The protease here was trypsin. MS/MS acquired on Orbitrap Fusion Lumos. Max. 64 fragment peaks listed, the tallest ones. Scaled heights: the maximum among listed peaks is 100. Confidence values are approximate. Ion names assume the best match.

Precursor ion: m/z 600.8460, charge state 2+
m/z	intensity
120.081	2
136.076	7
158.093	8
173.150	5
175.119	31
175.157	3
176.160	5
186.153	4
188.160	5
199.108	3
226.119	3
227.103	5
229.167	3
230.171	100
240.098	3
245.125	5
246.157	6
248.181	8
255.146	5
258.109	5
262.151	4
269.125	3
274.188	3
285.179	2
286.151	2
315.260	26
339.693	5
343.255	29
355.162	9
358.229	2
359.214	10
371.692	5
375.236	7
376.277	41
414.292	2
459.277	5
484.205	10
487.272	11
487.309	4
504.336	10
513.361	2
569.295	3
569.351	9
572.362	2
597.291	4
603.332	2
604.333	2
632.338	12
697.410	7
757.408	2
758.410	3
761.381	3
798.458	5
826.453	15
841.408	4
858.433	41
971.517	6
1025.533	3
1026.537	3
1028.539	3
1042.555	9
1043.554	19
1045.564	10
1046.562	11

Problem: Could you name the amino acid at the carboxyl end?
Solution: Arginine, symbol R.

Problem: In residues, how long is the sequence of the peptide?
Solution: Number of residues: 8.

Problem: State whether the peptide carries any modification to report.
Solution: Yes, the peptide carries a TMT 6/10/11-plex tag on the N-terminus.

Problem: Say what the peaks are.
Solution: 175.12 is y1, 262.15 is y2, 375.24 is y3, 632.34 is y5, 761.38 is y6, 858.43 is y7, 343.26 is b1, 569.35 is b3, 697.41 is b4, 826.45 is b5, 158.09 is y1-NH3, 245.13 is y2-NH3, 841.41 is y7-NH3, 315.26 is a1, 798.46 is a5, 355.16 is int PEQ, 484.21 is int PEQE, 597.29 is int PEQEL, 230.17 is tag ion

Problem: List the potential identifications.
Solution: [TMT6plex]-LPEQELSR - 0.99

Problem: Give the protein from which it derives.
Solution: Striatin (Strn, O55106), residues 385 to 392.

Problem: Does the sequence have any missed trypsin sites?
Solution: No site was missed.